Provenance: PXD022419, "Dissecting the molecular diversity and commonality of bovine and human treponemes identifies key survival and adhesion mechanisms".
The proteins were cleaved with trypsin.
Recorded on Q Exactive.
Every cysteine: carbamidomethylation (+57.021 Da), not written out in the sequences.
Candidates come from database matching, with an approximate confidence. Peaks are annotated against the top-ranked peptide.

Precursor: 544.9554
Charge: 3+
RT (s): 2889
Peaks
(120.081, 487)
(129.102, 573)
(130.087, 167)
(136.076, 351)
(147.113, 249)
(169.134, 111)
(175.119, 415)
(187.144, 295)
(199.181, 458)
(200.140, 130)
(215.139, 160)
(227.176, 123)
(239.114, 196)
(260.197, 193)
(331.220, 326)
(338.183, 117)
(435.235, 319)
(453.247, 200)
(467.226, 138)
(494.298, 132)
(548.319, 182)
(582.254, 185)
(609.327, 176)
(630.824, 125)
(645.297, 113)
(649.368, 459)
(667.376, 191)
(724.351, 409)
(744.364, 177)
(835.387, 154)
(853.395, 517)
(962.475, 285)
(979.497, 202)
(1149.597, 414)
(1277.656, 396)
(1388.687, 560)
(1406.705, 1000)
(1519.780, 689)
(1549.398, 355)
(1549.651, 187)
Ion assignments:
  147.113 y1 +K
  260.197 y2 +I
  494.298 y4 +SF
  609.327 y5 +D
  724.351 y6 +D
  853.395 y7 +E
  215.139 b2 +LT
  453.247 b4 +HT
  667.376 b6 +IT
  129.102 y1-H2O
  130.087 y1-NH3
  835.387 y7-H2O
  435.235 b4-H2O
  548.319 b5-H2O
  649.368 b6-H2O
  187.144 a2
  239.114 TH internal
  120.081 imm F
Call: LTHTITIEDDSFIK 0.99
Modifications: none | Formula: C73H117N17O25 | Monoisotopic mass: 1631.8407 Da | Error: +2.3 ppm | Share of listed intensity explained: 42% | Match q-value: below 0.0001
Probable co-eluting peptide: ILEQGIAFVSEDRR (3+, m/z 544.96): y1 175.119, b2 227.176, y2 331.220, y8 979.497, y10 1149.597, y11 1277.656, y12 1406.705, y13 1519.780